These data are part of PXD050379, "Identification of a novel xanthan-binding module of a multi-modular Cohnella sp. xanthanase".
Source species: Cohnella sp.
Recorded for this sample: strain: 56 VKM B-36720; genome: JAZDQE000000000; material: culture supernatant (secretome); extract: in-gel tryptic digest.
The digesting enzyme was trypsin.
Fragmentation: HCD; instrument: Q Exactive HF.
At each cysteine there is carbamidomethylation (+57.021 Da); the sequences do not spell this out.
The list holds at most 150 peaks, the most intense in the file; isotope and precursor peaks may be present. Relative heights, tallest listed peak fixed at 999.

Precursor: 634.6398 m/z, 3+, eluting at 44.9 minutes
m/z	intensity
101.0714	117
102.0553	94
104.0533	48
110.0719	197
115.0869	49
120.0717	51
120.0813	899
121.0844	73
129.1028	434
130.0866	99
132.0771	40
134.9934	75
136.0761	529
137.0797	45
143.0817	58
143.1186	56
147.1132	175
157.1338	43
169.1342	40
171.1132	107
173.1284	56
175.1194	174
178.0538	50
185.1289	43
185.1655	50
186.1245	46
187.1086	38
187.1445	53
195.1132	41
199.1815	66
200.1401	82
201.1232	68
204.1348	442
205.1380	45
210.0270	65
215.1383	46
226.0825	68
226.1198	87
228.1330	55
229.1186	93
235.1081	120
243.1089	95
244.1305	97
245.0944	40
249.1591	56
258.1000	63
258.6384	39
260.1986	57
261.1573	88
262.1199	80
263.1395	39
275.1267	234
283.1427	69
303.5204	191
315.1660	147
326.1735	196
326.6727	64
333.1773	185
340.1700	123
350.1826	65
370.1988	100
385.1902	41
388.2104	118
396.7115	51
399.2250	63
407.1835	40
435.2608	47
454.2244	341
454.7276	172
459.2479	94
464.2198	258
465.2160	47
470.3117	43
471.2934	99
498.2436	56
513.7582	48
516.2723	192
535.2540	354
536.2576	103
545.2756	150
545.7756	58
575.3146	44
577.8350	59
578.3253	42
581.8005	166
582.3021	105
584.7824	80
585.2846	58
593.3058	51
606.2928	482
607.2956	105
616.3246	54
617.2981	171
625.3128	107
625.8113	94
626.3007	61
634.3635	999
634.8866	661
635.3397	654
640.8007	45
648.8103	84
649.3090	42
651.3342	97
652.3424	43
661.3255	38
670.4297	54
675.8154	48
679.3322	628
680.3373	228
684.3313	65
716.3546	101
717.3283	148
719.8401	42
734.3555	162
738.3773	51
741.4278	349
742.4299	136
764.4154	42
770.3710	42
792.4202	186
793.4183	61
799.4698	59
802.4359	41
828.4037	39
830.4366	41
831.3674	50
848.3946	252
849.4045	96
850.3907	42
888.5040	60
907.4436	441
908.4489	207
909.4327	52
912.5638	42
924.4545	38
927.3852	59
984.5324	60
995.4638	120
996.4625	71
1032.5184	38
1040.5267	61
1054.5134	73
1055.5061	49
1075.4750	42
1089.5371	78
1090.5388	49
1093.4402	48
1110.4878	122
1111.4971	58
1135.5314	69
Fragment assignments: 147.1132 (y1 +K) | 204.1348 (y2 +G) | 333.1773 (y3 +E) | 464.2198 (y4 +M) | 535.2540 (y5 +A) | 606.2928 (y6 +A) | 734.3555 (y7 +Q) | 848.3946 (y8 +N) | 995.4638 (y9 +F) | 1110.4878 (y10 +D) | 275.1267 (b2 +HH) | 388.2104 (b3 +I) | 459.2479 (b4 +A) | 516.2723 (b5 +G) | 258.6384 (b5 2+) | 679.3322 (b6 +Y) | 340.1700 (b6 2+) | 792.4202 (b7 +L) | 396.7115 (b7 2+) | 907.4436 (b8 +D) | 454.2244 (b8 2+) | 1054.5134 (b9 +F) | 584.7824 (b10 2+ +N) | 648.8103 (b11 2+ +Q) | 684.3313 (b12 2+ +A) | 129.1028 (y1-H2O) | 130.0866 (y1-NH3) | 186.1245 (y2-H2O) | 187.1086 (y2-NH3) | 315.1660 (y3-H2O) | 717.3283 (y7-NH3) | 831.3674 (y8-NH3) | 370.1988 (b3-H2O) | 661.3255 (b6-H2O) | 675.8154 (b12-NH3 2+) | 651.3342 (a6) | 115.0869 (AA-CO internal) | 143.0817 (AA internal) | 157.1338 (IA-CO internal) | 185.1289 (IA internal) | 201.1232 (LD-CO internal) | 229.1186 (LD internal) | 243.1089 (NQ internal) | 262.1199 (FN internal) | 101.0714 (immonium Q) | 102.0553 (immonium E) | 104.0533 (immonium M) | 110.0719 (immonium H) | 120.0813 (immonium F) | 136.0761 (immonium Y) | 121.0844 (immonium F iso1) | 137.0797 (immonium Y iso1) | 205.1380 (y2 iso1) | 454.7276 (b8 2+ iso1) | 536.2576 (y5 iso1) | 585.2846 (b10 2+ iso1) | 607.2956 (y6 iso1) | 649.3090 (b11 2+ iso1) | 652.3424 (a6 iso1) | 680.3373 (b6 iso1) | 793.4183 (b7 iso1) | 849.4045 (y8 iso1) | 908.4489 (b8 iso1) | 996.4625 (y9 iso1) | 1111.4971 (y10 iso1)
Hits:
  HHIAGYLDFNQAAMEGK (near certain)
Chemical formula: C84H124N24O25S | Explained intensity: 56% | Bond coverage: 15 of 16 | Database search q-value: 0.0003 | Protein: Small ribosomal subunit protein uS4 (rpsD, A0ABT6TJJ8) | Position in protein: 158-174 | Neutral mass: 1900.898 Da | Order taken from the database: none